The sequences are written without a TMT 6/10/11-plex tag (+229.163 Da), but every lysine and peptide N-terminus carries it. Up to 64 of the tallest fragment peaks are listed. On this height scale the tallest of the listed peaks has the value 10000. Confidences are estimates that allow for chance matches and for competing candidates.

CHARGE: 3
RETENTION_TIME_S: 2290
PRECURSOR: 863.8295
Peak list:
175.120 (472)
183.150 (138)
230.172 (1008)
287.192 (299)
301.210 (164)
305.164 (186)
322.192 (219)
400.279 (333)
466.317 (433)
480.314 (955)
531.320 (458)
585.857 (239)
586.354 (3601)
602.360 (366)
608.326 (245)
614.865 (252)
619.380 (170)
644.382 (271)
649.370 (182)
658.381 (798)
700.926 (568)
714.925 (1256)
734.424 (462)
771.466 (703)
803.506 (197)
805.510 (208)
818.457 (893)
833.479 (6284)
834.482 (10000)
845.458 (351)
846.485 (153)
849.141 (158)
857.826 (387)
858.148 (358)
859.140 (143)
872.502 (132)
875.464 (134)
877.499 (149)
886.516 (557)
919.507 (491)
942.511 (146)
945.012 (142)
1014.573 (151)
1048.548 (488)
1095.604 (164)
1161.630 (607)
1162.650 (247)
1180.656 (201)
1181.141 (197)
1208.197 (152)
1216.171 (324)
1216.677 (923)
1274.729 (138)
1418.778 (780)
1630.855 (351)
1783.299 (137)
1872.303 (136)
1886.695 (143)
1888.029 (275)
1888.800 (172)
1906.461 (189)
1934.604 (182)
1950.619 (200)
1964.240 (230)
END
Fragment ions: 175.120 (y1); 230.172 (whole tag); 287.192 (b1); 305.164 (y2-NH3); 322.192 (y2); 400.279 (b2); 480.314 (b5++); 531.320 (b3); 586.354 (b7++); 602.360 (b4); 608.326 (y5); 614.865 (b8++); 649.370 (b9-H2O++); 658.381 (b9++); 714.925 (b10++); 771.466 (b11++); 818.457 (y7); 857.826 (prec-H2O+++); 858.148 (prec-NH3+++); 877.499 (b13-H2O++); 886.516 (b13++); 919.507 (y8); 1048.548 (y9); 1095.604 (y18++); 1161.630 (y10); 1274.729 (y11); 1418.778 (y13); 1630.855 (y15)
Peptide call: GLMAKPDGSIIETPITANFR
Assignment confidence: confident
Not ruled out: n/a
Mods: only the fixed ones
Calculated monoisotopic mass: 2588.4402 Da
Matched intensity: 41%
Cleavages seen: 15 of 19
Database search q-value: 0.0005
Neutral mass: 2588.467 Da

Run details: A single TMT-labelled proteomics run of an Erwinia sample, apparently testing acquisition settings (Top10 HCD, isolation width 2, stepped collision energy 45, 60 min gradient). Digestion protease: trypsin. Fragmentation method: HCD.